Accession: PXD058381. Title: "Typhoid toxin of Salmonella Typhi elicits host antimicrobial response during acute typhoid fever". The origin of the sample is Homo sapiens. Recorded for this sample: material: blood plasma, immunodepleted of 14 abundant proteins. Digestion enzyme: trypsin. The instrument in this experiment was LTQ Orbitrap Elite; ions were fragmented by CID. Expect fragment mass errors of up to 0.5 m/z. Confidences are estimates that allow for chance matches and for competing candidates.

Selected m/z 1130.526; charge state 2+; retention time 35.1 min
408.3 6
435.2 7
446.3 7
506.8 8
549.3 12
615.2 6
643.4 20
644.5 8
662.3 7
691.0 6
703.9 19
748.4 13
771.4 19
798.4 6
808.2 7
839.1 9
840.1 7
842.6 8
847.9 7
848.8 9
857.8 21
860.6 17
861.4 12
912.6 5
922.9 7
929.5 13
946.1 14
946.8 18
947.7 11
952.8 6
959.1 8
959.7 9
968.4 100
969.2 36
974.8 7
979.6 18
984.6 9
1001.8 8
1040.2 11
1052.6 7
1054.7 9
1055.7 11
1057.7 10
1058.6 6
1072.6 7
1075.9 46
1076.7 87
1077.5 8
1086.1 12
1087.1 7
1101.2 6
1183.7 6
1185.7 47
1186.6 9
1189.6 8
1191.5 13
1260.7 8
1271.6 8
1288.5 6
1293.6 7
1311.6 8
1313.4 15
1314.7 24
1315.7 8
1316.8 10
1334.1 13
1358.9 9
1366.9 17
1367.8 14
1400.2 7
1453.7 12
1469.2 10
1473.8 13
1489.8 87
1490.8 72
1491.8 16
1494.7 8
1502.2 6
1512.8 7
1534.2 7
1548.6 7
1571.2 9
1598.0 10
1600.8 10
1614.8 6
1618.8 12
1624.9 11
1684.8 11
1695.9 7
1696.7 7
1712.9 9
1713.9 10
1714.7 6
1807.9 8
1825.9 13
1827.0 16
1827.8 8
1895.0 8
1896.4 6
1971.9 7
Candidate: [Formyl]-C[Carbamidomethyl]HPGYKPTTDEPTTVIC[Carbamidomethyl]QK
How sure: 75%
Other candidates: C[Carbamidomethyl]HPGYK[Formyl]PTTDEPTTVIC[Carbamidomethyl]QK - 10%
The doubt is over which residue is modified.
From protein: C4b-binding protein alpha chain (C4BPA, P04003); Protein positions: 332-350; Taxon: Homo sapiens; Observed mass: 2259.037 Da
Labelled peaks (top candidate): 968.4 y17++, 1489.8 y13, 1490.8 y13 M+1, 1185.7 b10, 1075.9 y9, 1314.7 b11, 643.4 b5, 771.4 b6, 946.8 y8, 1827.0 b16 M+1, 748.4 y6, 1825.9 b16, 947.7 y8 M+1, 1057.7 y9-H2O or b18++, 1713.9 b15 M+1, 1186.6 b10 M+1, 1712.9 b15, 1494.7 b13-H2O, 1315.7 b11 M+1, 1807.9 b16-H2O, 644.5 b5 M+1, 1696.7 b15-NH3 M+1, 435.2 y3, 1695.9 b15-NH3, 1512.8 b13, 1052.6 b9-H2O, 615.2 a5